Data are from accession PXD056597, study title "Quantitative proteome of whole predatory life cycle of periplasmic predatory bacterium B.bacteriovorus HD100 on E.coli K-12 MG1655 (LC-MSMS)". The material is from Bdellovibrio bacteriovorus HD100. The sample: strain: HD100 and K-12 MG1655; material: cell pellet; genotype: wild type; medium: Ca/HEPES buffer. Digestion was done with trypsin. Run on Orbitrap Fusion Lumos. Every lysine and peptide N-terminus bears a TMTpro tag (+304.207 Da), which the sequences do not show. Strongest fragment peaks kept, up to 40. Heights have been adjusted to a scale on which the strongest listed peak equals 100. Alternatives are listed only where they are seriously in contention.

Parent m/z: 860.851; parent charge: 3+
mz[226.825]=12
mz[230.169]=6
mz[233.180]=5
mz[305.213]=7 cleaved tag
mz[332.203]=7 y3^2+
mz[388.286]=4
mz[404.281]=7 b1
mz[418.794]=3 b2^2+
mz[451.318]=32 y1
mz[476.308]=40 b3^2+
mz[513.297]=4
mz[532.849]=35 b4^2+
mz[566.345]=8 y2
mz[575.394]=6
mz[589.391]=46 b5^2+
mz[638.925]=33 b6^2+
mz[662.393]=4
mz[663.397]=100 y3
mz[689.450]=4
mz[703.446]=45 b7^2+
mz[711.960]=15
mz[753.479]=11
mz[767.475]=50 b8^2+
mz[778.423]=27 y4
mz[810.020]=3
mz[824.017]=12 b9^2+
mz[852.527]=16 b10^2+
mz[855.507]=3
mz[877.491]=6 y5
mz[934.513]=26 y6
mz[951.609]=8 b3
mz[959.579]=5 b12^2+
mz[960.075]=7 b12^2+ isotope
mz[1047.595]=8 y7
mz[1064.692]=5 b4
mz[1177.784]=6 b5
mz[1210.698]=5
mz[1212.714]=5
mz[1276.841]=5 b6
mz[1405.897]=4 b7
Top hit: VKDIIVEQLGVDPDK
P(correct): 0.99
Mods: only the fixed ones
Chemical formula: C98[13C]21H201N21[15N]6O34
Explained intensity: 86%
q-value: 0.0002
Source protein: Acyl carrier protein (acpP, Q6MLJ8)
Position in protein: 7-21
Precursor neutral mass: 2579.531 Da